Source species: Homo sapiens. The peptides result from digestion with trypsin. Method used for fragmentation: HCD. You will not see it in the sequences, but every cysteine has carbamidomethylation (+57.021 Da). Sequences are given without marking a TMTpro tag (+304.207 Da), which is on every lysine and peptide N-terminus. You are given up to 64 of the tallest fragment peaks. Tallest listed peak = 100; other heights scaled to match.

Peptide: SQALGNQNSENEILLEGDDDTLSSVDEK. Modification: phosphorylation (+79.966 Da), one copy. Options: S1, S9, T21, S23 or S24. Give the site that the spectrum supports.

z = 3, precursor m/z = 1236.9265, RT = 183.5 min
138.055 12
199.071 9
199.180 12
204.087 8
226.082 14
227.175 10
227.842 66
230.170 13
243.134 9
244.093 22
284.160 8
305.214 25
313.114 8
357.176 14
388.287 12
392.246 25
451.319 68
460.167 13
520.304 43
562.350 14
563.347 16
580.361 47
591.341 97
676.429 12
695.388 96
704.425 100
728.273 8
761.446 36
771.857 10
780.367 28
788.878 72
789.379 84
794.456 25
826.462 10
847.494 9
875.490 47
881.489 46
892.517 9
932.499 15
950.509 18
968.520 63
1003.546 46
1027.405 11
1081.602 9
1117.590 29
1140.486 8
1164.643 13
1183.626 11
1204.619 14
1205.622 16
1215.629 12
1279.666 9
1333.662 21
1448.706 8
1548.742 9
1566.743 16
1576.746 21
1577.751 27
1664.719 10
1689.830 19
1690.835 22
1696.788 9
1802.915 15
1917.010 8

site: T21 | peptide: SQALGNQNSENEILLEGDDDT(ph)LSSVDEK. There is a fit between y6+ at 968.520 and y7+ at 1081.602 and T21, and none between y6+ at 968.520 and y7+ at 1081.602 and S23. On the basis of y5+ at 881.489, y6+ at 968.520 and y7+ at 1081.602, the site that fits is T21, not S24. Ion evidence (b10+ at 1333.662, b12+ at 1576.746 and b13+ at 1689.830) fits T21, not S9.

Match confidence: 98%
Fragment annotation: 199.180 [IL-CO internal]; 226.082 [EN-H2O internal]; 227.175 [IL internal]; 243.134 [EI internal]; 244.093 [EN internal]; 305.214 [tag ion]; 357.176 [NEI internal]; 392.246 [b1+]; 451.319 [y1+]; 460.167 [SENE internal]; 520.304 [b2+]; 562.350 [y2-H2O+]; 563.347 [a3+]; 580.361 [y2+]; 591.341 [b3+]; 676.429 [a4+]; 695.388 [y3+]; 704.425 [b4+]; 761.446 [b5+]; 794.456 [y4+]; 847.494 [a6+]; 875.490 [b6+]; 881.489 [y5+]; 950.509 [y6-H2O+]; 968.520 [y6+]; 1003.546 [b7+]; 1081.602 [y7+]; 1117.590 [b8+]; 1164.643 [y8-H3PO4+]; 1204.619 [b9+]; 1205.622 [b9+ M+1]; 1279.666 [y9-H3PO4+]; 1333.662 [b10+]; 1566.743 [y12-H3PO4+]; 1576.746 [b12+]; 1577.751 [b12+ M+1]; 1664.719 [y12+]; 1689.830 [b13+]; 1690.835 [b13+ M+1]; 1802.915 [b14+]